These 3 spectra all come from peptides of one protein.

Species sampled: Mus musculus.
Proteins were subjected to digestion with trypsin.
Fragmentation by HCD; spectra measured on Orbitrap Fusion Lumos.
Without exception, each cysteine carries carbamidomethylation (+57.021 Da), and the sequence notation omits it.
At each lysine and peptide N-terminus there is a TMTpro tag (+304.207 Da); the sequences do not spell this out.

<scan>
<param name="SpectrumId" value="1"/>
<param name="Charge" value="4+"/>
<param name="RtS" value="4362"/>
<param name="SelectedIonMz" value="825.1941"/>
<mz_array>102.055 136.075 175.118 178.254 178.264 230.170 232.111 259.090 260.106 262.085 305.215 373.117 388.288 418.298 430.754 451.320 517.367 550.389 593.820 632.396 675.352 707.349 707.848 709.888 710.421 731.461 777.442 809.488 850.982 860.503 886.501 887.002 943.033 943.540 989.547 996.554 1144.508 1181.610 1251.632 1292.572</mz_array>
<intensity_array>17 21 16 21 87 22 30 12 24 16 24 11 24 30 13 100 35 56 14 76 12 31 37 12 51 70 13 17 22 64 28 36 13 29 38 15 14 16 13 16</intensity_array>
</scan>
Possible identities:
1) LVDVEEM[Oxidation]NYLASKGEGEVCVK (confidence 99%)
Marked peaks:
- 451.320: y(1)
- 632.396: b(3)
- 731.461: b(4)
- 860.503: b(5)
- 550.389: y(2)
- 710.421: y(3)
- 989.547: b(6)
- 887.002: y(11)²⁺+i
- 517.367: b(2)
- 418.298: b(1)
- 232.111: int. VC-CO
- 943.540: y(12)²⁺+i
- 886.501: y(11)²⁺
- 260.106: int. VC
- 305.215: intact tag
- 850.982: y(10)²⁺
- 136.075: immonium Y
- 809.488: y(4)
- 102.055: immonium E
- 1181.610: y(8)
- 262.085: int. M[Oxidation]N
- 943.033: y(12)²⁺

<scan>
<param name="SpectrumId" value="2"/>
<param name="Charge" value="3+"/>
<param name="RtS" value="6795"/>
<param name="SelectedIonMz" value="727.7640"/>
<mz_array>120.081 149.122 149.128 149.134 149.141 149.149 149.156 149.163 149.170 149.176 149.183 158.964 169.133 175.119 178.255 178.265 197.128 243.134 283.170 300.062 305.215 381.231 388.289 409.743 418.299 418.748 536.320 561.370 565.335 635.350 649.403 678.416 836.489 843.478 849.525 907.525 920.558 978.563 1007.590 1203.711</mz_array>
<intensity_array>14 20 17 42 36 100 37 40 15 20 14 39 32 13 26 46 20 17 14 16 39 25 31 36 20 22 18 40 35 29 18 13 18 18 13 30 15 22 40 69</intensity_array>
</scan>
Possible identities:
1) LM[Oxidation]ITGAAPVSATVLTFLR (confidence 99%)
Marked peaks:
- 1203.711: y(11)
- 1007.590: y(9)
- 305.215: intact tag
- 565.335: b(2)
- 907.525: b(6)
- 978.563: b(7)
- 418.299: b(1)
- 536.320: y(4)
- 836.489: b(5)
- 649.403: y(5)
- 920.558: y(8)
- 120.081: immonium F
- 175.119: y(1)
- 849.525: y(7)
- 678.416: b(3)

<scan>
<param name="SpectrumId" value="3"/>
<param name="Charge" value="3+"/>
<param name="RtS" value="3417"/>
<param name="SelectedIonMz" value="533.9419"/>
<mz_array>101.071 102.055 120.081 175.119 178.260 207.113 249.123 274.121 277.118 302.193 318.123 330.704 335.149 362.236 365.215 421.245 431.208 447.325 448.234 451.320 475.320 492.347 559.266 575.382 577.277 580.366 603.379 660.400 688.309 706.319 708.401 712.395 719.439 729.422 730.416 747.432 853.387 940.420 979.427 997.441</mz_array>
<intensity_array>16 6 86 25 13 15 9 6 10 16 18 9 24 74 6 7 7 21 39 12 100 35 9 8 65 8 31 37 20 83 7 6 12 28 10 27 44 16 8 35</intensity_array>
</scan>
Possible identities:
1) GLQGSFEELCR (confidence 99%)
Marked peaks:
- 475.320: b(2)
- 120.081: immonium F
- 706.319: y(5)
- 362.236: b(1)
- 577.277: y(4)
- 853.387: y(6)
- 448.234: y(3)
- 660.400: b(4)
- 997.441: y(8)
- 603.379: b(3)
- 729.422: b(5)-H2O
- 747.432: b(5)
- 175.119: y(1)
- 335.149: y(2)
- 447.325: a(2)
- 688.309: y(5)-H2O
- 318.123: y(2)-NH3
- 101.071: immonium Q
- 940.420: y(7)
- 719.439: a(5)
- 277.118: int. FE
- 249.123: int. FE-CO
- 559.266: y(4)-H2O
- 979.427: y(8)-H2O
- 575.382: a(3)
- 431.208: y(3)-NH3
- 274.121: int. LC
- 102.055: immonium E

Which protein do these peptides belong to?
Long-chain-fatty-acid--CoA ligase 1 (Acsl1, P41216).

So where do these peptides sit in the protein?
LMITGAAPVSATVLTFLR (431-448), LVDVEEMNYLASKGEGEVCVK (492-512), GLQGSFEELCR (617-627).

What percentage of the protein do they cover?
The sequence coverage is 50 of 699 residues, equal to 7%.